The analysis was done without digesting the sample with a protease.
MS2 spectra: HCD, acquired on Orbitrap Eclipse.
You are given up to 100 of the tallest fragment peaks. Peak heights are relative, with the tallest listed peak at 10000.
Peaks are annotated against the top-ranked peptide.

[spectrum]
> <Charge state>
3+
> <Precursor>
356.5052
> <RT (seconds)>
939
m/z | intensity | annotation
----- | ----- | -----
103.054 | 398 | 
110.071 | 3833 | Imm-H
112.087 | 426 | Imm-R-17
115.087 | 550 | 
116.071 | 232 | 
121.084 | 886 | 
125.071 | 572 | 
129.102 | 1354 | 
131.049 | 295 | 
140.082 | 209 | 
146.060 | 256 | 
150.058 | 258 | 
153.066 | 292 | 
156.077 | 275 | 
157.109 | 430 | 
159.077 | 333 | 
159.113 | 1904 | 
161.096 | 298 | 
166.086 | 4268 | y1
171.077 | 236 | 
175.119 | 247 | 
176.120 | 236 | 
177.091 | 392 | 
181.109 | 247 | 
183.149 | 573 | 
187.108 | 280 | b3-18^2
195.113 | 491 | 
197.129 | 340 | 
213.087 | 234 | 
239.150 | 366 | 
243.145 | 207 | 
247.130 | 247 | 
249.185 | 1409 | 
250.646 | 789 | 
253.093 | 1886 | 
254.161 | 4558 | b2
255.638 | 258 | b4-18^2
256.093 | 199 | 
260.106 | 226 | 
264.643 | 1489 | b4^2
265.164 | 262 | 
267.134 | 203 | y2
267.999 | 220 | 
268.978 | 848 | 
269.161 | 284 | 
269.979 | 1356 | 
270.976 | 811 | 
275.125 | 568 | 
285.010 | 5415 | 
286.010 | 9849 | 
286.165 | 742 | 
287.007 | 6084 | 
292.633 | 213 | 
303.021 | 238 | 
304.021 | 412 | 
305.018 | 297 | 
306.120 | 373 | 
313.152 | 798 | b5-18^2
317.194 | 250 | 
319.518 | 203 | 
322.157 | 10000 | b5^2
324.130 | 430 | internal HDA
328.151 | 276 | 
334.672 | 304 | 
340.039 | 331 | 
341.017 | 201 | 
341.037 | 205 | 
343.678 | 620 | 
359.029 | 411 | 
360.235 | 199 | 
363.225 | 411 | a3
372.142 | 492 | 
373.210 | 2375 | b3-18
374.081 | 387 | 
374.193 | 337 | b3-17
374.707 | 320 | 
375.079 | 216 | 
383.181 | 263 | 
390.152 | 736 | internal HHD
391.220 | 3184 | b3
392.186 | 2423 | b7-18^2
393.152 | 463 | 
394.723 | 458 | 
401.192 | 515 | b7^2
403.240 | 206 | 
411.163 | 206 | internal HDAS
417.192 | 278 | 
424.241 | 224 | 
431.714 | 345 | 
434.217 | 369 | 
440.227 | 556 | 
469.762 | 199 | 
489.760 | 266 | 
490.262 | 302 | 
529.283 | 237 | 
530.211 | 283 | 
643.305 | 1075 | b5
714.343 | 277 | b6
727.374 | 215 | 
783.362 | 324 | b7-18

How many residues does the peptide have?
Residues: 9.

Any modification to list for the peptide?
No, none to report.

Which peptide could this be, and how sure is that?
RPHHDASTF - 0.99

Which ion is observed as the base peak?
The identity of the m/z 322.157 peak is b5^2: the first 5 residues (RPHHD), charge 2+.

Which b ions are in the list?
b2, b3, b4, b5, b6 and b7.

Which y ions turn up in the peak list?
y1 and y2.